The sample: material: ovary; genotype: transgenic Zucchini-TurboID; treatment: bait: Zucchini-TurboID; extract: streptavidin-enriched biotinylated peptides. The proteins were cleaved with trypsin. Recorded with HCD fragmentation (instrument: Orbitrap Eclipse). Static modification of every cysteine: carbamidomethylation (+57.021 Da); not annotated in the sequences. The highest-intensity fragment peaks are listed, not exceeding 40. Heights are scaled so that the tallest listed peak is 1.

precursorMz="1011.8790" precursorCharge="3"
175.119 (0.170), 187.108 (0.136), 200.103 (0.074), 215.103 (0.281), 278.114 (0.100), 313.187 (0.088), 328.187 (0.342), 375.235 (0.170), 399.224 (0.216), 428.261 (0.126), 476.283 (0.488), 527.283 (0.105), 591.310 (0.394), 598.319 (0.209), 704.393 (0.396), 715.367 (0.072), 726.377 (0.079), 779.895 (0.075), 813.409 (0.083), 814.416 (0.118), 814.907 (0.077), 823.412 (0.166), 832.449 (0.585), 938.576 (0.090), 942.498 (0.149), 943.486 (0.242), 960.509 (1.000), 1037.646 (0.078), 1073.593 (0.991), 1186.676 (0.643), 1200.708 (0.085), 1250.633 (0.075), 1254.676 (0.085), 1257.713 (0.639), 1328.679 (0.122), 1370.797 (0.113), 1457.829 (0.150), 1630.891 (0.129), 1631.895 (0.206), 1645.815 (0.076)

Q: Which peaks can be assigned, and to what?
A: 175.119 is y_1; 375.235 is y_3; 476.283 is y_4; 591.310 is y_5; 704.393 is y_6; 832.449 is y_7; 960.509 is y_8; 1073.593 is y_9; 1186.676 is y_10; 1257.713 is y_11; 1370.797 is y_12; 1457.829 is y_13; 215.103 is b_2; 328.187 is b_3; 399.224 is b_4; 527.283 is b_5; 598.319 is b_6; 726.377 is b_7; 813.409 is b_8; 1328.679 is b_14; 715.367 is b_15^2; 942.498 is y_8-H2O; 943.486 is y_8-NH3; 779.895 is b_16-H2O^2; 1645.815 is b_17-H2O; 823.412 is b_17-H2O^2; 187.108 is a_2; 200.103 is internal AQ; 313.187 is internal IAQ

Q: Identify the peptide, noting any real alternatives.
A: DVIAQAQSGTGKTATFSIAILQQIDTSIR
Certainty: 99%
Alternative assignments: none close

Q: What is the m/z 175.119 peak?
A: The signal at m/z 175.119 corresponds to y_1, namely the last residue (R), charge 1+.

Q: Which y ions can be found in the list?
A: y1, y3, y4, y5, y6, y7, y8, y9, y10, y11, y12 and y13.

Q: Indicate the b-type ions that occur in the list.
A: b2, b3, b4, b5, b6, b7, b8, b14 and b15.